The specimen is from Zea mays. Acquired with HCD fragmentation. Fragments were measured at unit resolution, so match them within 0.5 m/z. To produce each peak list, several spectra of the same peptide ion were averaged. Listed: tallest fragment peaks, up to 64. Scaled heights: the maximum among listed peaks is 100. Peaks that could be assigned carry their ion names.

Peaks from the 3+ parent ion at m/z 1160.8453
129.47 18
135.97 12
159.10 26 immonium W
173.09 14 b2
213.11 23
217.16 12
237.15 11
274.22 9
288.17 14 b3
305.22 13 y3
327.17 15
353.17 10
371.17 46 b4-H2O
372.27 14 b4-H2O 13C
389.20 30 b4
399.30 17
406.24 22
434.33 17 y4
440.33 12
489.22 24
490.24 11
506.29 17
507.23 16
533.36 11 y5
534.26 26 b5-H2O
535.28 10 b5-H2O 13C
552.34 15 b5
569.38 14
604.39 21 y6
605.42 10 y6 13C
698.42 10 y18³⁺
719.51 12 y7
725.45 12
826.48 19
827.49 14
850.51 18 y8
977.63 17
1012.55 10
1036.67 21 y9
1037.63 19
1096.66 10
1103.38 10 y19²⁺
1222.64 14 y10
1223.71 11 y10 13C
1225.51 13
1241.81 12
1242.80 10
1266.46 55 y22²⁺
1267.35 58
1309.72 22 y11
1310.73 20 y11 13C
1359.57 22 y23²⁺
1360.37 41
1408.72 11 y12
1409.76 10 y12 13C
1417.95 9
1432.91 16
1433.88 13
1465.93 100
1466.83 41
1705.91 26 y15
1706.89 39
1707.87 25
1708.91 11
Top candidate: DGDTYPDWPNDLEEKPAEVSWWMDAVESAK [firm]
Modified residues: none; Theoretical neutral mass: 3479.5140 Da; Bond coverage: 19 of 29; Stretches of unproven order: D1-G2, P6-D7, P9-D11, E13-K15, P16-E18, S28-K30